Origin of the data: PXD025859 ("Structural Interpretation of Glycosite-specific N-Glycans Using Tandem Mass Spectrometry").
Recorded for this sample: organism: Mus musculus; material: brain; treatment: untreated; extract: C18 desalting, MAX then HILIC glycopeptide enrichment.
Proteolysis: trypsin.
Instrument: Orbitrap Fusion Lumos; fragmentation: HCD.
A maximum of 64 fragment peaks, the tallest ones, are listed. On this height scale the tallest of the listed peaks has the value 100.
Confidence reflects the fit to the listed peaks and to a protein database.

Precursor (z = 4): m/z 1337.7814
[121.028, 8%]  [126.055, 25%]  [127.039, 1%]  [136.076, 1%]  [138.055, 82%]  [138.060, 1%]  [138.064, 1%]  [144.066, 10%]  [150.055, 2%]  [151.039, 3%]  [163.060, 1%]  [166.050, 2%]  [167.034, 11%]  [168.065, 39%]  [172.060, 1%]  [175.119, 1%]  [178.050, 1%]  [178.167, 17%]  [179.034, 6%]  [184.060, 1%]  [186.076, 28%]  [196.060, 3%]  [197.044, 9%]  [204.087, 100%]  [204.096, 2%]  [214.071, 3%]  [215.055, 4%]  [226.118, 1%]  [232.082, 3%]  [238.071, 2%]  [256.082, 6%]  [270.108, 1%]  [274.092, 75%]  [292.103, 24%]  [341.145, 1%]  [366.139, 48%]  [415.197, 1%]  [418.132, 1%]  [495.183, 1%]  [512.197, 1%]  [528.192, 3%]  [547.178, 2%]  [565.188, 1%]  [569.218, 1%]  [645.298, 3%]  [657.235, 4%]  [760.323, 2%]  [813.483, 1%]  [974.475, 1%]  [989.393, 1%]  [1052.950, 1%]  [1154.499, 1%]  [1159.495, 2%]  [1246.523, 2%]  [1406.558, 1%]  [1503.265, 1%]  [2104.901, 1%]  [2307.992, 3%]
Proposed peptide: LDWLGNC[Carbamidomethyl]SGLNDDSYGYR carrying about 3243 Da of N-glycan of unsettled composition
Est. probability: 0.90
Fragment annotation:
[121.028, 8%][?]  [126.055, 25%][?]  [127.039, 1%][?]  [136.076, 1%][Y immonium]  [138.055, 82%][HexNAc fragment oxonium]  [138.060, 1%][?]  [138.064, 1%][?]  [144.066, 10%][HexNAc fragment oxonium]  [150.055, 2%][?]  [151.039, 3%][?]  [163.060, 1%][?]  [166.050, 2%][?]  [167.034, 11%][?]  [168.065, 39%][HexNAc-2H2O oxonium]  [172.060, 1%][?]  [175.119, 1%][y1+]  [178.050, 1%][?]  [178.167, 17%][?]  [179.034, 6%][?]  [184.060, 1%][?]  [186.076, 28%][HexNAc-H2O oxonium]  [196.060, 3%][?]  [197.044, 9%][?]  [204.087, 100%][HexNAc oxonium]  [204.096, 2%][?]  [214.071, 3%][?]  [215.055, 4%][?]  [226.118, 1%][?]  [232.082, 3%][?]  [238.071, 2%][?]  [256.082, 6%][?]  [270.108, 1%][?]  [274.092, 75%][NeuAc-H2O oxonium]  [292.103, 24%][NeuAc oxonium]  [341.145, 1%][?]  [366.139, 48%][HexHexNAc oxonium]  [415.197, 1%][b3+]  [418.132, 1%][?]  [495.183, 1%][?]  [512.197, 1%][HexHexNAcFuc oxonium]  [528.192, 3%][Hex2HexNAc oxonium]  [547.178, 2%][?]  [565.188, 1%][?]  [569.218, 1%][?]  [645.298, 3%][y5+]  [657.235, 4%][HexHexNAcNeuAc oxonium]  [760.323, 2%][y6+]  [813.483, 1%][?]  [974.475, 1%][?]  [989.393, 1%][y8+]  [1052.950, 1%][Y0++]  [1154.499, 1%][Y1++]  [1159.495, 2%][y10+]  [1246.523, 2%][y11+]  [1406.558, 1%][y12+]  [1503.265, 1%][?]  [2104.901, 1%][Y0+]  [2307.992, 3%][Y1+]